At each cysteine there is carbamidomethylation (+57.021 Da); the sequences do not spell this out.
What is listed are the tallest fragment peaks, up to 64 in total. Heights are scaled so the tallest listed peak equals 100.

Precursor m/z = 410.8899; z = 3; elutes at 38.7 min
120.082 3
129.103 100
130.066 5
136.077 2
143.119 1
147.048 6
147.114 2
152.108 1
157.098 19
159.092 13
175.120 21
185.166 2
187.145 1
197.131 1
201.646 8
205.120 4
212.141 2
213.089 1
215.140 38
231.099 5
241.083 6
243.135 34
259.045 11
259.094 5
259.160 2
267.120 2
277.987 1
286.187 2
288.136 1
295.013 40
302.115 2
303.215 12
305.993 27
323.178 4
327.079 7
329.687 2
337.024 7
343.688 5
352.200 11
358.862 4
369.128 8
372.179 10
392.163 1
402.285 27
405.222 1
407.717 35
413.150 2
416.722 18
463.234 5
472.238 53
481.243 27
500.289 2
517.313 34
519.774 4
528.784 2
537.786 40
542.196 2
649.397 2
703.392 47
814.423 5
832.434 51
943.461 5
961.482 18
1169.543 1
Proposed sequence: GVLEEWDVKR
Estimated confidence: near certain
Chemical formula: C55H87N15O17
Precursor mass error: +6.0 ppm
Explained intensity: 81%
Backbone bonds with an ion: 8 of 9
From protein: Non-structural maintenance of chromosomes element 1 homolog (NSMCE1, Q8WV22)
Protein's organism: Homo sapiens
Residues the ladder does not order: G1-V2
Assignments:
120.082 3 unassigned
129.103 100 a2
130.066 5 unassigned
136.077 2 unassigned
143.119 1 unassigned
147.048 6 unassigned
147.114 2 unassigned
152.108 1 unassigned
157.098 19 b2
159.092 13 immonium W
175.120 21 y1
185.166 2 unassigned
187.145 1 unassigned
197.131 1 unassigned
201.646 8 y3^2
205.120 4 unassigned
212.141 2 unassigned
213.089 1 unassigned
215.140 38 internal LE-CO
231.099 5 internal EE-CO
241.083 6 internal EE-H2O
243.135 34 internal LE
259.045 11 unassigned
259.094 5 internal EE
259.160 2 y4^2
267.120 2 unassigned
277.987 1 unassigned
286.187 2 y2-NH3
288.136 1 unassigned
295.013 40 unassigned
302.115 2 internal WD
303.215 12 y2
305.993 27 unassigned
323.178 4 unassigned
327.079 7 unassigned
329.687 2 unassigned
337.024 7 unassigned
343.688 5 y5-NH3^2
352.200 11 y5^2
358.862 4 y8^3
369.128 8 unassigned
372.179 10 internal LEE
392.163 1 unassigned
402.285 27 y3
405.222 1 unassigned
407.717 35 y6-H2O^2
413.150 2 unassigned
416.722 18 y6^2
463.234 5 unassigned
472.238 53 y7-H2O^2
481.243 27 y7^2
500.289 2 y4-NH3
517.313 34 y4
519.774 4 b9-H2O^2
528.784 2 y8-H2O^2
537.786 40 y8^2
542.196 2 unassigned
649.397 2 unassigned
703.392 47 y5
814.423 5 y6-H2O
832.434 51 y6
943.461 5 y7-H2O
961.482 18 y7
1169.543 1 unassigned

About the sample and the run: The sample derives from Homo sapiens. Method used for fragmentation: HCD.